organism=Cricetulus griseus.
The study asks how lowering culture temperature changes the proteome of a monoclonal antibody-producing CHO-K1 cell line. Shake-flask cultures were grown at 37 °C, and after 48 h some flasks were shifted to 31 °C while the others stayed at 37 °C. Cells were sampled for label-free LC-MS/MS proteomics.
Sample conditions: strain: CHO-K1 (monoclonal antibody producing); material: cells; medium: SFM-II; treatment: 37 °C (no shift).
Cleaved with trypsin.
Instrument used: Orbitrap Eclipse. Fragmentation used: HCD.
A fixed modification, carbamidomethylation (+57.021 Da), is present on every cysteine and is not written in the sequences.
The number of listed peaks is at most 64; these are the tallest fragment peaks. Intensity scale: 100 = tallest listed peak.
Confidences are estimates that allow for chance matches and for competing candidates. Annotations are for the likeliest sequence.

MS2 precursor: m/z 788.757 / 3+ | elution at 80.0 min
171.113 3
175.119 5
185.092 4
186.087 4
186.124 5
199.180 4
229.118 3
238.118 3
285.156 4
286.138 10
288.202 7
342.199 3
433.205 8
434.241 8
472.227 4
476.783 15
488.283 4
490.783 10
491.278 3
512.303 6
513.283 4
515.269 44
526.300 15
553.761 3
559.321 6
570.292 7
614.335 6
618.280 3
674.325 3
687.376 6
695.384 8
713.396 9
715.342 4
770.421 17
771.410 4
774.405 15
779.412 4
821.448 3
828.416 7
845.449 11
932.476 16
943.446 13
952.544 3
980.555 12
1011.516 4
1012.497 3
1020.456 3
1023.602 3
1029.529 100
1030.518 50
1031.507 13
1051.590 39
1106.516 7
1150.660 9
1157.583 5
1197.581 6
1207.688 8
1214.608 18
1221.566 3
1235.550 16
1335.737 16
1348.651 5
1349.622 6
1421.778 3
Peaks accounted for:
  171.113 AV internal
  175.119 y1
  185.092 PS internal
  186.087 GQ internal
  285.156 VGQ internal
  288.202 y2
  434.241 b8++
  488.283 y4
  490.783 b9++
  513.283 b4
  515.269 y10++
  526.300 b10++
  559.321 y5
  570.292 y11-H2O++
  614.335 b5
  687.376 y6
  695.384 b6-H2O
  713.396 b6
  770.421 b7
  774.405 y7
  828.416 y8-NH3
  845.449 y8
  932.476 y9
  980.555 b9
  1011.516 y10-H2O
  1012.497 y10-NH3
  1023.602 a10
  1029.529 y10
  1030.518 b21-NH3++
  1051.590 b10
  1150.660 b11
  1157.583 y11
  1197.581 y12-NH3
  1207.688 b12
  1214.608 y12
  1335.737 b13
Suggested sequence: YVIHTVGPIAVGQPSASQAAELR
Confidence in the match: 99%
Modifications: none; Elemental formula: C105H170N30O32; Bond coverage: 18 of 22; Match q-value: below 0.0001; Residues the ladder does not order: Y1-H4, A20-E21